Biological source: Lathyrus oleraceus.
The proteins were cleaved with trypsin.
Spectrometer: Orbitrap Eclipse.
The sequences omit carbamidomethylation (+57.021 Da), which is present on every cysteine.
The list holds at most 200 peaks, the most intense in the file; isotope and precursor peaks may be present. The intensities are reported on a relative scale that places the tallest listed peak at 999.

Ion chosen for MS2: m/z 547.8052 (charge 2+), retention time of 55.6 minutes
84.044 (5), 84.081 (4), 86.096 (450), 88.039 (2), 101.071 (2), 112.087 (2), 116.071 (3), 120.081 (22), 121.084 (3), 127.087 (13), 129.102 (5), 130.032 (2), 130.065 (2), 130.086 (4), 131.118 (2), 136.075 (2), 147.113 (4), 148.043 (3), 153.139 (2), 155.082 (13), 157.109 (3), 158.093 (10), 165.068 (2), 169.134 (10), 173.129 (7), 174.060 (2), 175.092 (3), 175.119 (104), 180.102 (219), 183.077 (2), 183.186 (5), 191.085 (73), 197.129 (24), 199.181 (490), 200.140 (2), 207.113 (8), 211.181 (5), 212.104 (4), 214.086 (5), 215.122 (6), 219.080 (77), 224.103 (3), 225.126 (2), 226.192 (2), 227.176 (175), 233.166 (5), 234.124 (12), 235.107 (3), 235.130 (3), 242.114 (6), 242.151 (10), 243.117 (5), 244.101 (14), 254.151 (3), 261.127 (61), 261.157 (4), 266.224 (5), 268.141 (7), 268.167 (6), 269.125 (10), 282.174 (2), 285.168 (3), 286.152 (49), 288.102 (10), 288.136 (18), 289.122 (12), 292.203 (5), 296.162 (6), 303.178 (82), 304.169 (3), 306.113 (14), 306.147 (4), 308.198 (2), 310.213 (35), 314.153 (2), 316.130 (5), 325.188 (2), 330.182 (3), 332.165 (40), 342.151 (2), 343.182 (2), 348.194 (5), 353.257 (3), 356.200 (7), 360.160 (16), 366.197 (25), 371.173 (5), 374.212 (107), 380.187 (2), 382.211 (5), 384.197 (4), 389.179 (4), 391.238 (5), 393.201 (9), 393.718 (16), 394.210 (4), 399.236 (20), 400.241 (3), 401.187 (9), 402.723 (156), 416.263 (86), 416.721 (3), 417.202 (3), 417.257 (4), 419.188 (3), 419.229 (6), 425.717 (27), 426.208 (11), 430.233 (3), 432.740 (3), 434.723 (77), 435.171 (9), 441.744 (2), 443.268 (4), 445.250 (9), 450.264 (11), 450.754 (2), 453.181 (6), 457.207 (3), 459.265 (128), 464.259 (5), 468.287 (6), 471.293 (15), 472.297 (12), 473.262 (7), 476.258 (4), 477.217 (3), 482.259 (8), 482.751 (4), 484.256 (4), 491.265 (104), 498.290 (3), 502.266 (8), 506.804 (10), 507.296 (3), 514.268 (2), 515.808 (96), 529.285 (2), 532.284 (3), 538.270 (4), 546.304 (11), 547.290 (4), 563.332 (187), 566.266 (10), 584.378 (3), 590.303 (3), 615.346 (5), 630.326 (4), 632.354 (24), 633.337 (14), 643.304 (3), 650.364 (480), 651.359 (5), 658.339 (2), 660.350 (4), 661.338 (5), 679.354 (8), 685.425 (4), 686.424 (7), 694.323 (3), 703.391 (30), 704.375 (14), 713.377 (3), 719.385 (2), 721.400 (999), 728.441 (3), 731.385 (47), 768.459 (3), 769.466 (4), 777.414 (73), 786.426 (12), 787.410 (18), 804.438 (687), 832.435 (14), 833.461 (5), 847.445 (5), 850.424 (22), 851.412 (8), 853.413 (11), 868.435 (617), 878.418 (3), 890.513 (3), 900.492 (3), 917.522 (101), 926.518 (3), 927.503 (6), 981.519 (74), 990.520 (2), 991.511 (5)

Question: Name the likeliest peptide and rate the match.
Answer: ILM(ox)ASFIQR [high]

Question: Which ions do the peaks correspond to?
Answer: 175.119 y1, 303.178 y2, 416.263 y3, 563.332 y4, 650.364 y5, 721.400 y6, 868.435 y7, 434.723 y7++, 981.519 y8, 491.265 y8++, 227.176 b2, 374.212 b3, 445.250 b4, 532.284 b5, 679.354 b6, 157.109 y1-H2O, 158.093 y1-NH3, 285.168 y2-H2O, 286.152 y2-NH3, 399.236 y3-NH3, 632.354 y5-H2O, 633.337 y5-NH3, 703.391 y6-H2O, 704.375 y6-NH3, 804.438 y7-CH4SO, 850.424 y7-H2O, 851.412 y7-NH3, 402.723 y7-CH4SO++, 425.717 y7-H2O++, 426.208 y7-NH3++, 917.522 y8-CH4SO, 459.265 y8-CH4SO++, 482.259 y8-H2O++, 482.751 y8-NH3++, 310.213 b3-CH4SO, 356.200 b3-H2O, 468.287 b5-CH4SO, 514.268 b5-H2O, 661.338 b6-H2O, 728.441 b7-CH4SO, 199.181 a2, 417.257 a4, 651.359 a6, 515.808 p-CH4SO++, 191.085 int(M(ox)A-CO), 207.113 int(SF-CO), 219.080 int(M(ox)A), 235.107 int(SF), 242.151 int(IQ), 261.127 int(LM(ox)), 288.102 int(M(ox)AS-H2O), 288.136 int(ASF-H2O), 306.113 int(M(ox)AS), 306.147 int(ASF), 330.182 int(SFI-H2O), 332.165 int(LM(ox)A), 348.194 int(SFI), 419.229 int(ASFI), 453.181 int(M(ox)ASF), 84.044 Imm-Q-NH3, 86.096 Imm-L/I, 101.071 Imm-Q, 112.087 Imm-R-NH3, 120.081 Imm-F, 121.084 Imm-F 13C, 400.241 y3-NH3 13C

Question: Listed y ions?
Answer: y1, y2, y3, y4, y5, y6, y7 and y8.

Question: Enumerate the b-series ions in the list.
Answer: b2, b3, b4, b5 and b6.